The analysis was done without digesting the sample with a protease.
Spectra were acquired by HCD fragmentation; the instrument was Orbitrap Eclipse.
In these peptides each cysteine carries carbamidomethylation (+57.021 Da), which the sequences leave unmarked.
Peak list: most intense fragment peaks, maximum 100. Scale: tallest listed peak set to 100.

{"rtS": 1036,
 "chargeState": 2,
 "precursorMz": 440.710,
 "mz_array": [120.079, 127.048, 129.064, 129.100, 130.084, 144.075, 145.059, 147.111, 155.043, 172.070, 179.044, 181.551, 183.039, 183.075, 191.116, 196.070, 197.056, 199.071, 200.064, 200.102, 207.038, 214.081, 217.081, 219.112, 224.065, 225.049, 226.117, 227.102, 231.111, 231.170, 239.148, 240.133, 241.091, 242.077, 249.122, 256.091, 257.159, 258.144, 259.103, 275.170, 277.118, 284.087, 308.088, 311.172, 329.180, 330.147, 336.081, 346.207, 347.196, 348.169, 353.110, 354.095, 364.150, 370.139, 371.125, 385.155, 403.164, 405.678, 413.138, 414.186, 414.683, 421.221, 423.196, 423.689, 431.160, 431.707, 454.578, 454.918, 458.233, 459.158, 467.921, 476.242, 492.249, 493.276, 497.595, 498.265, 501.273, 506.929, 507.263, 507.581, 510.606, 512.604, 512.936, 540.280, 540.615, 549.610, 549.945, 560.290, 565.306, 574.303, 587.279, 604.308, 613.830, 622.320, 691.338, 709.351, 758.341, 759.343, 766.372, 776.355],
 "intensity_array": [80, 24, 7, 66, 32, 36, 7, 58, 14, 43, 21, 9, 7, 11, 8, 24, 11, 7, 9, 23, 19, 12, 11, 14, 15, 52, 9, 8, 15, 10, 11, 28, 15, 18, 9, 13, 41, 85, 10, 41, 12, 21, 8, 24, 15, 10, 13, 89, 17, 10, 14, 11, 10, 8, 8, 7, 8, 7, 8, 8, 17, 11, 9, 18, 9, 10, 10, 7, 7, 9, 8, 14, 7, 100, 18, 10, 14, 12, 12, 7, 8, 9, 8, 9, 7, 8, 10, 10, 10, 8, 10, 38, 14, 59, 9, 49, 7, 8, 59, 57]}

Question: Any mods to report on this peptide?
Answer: No.

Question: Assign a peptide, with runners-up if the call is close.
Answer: NGSEFAQK
Certainty: high, 99%

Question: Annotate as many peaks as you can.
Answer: Imm-F (120.079), GS-H2O internal (127.048), y1-H2O (129.100), y1-NH3 (130.084), a2 (144.075), GS internal (145.059), y1 (147.111), b2-NH3 (155.043), b2 (172.070), FA-CO internal (191.116), SE-H2O internal (199.071), AQ internal (200.102), SE internal (217.081), FA internal (219.112), a3 (231.111), b3-H2O (241.091), b3-NH3 (242.077), EF-CO internal (249.122), y2-H2O (257.159), y2-NH3 (258.144), b3 (259.103), y2 (275.170), EF internal (277.118), y3-NH3 (329.180), y3 (346.207), SEF internal (364.150), b4-H2O (370.139), b4-NH3 (371.125), precursor-H2O²⁺ (431.707), y4-NH3 (476.242), y4 (493.276), y5-H2O (604.308), y5 (622.320), y6-H2O (691.338), y6 (709.351), y7 (766.372)

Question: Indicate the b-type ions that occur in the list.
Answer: b2 and b3.